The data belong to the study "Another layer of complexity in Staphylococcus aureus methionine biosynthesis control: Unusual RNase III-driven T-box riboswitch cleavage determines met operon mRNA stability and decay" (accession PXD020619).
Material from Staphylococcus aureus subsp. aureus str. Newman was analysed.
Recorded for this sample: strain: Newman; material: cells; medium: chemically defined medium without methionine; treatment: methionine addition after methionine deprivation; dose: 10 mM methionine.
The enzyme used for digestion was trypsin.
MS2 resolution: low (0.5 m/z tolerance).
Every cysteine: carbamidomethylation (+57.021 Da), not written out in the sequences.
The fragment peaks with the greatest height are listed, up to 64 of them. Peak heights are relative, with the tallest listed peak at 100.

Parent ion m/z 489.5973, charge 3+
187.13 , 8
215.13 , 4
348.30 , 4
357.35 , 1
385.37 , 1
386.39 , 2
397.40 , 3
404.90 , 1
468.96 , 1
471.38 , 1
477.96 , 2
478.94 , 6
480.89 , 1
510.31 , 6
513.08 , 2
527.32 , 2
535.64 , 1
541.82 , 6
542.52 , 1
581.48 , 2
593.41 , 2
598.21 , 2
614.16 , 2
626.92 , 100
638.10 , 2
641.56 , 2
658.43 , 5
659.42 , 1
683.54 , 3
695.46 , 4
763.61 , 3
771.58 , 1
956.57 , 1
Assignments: y8++ = 541.82 | y10++ +GI = 626.92 | y11++ +L = 683.54 | b2 +TL = 215.13 | a2 = 187.13
Top hit: TLGIWFVVDHNR[Label:13C(6)15N(4)]
Chance of being right: 85%
Modified residues: a heavy SILAC label on R12 | Calculated mass: 1465.7706 Da | Matched intensity: 66% | Cleavages seen: 3 of 11 | Measured neutral mass: 1465.770 Da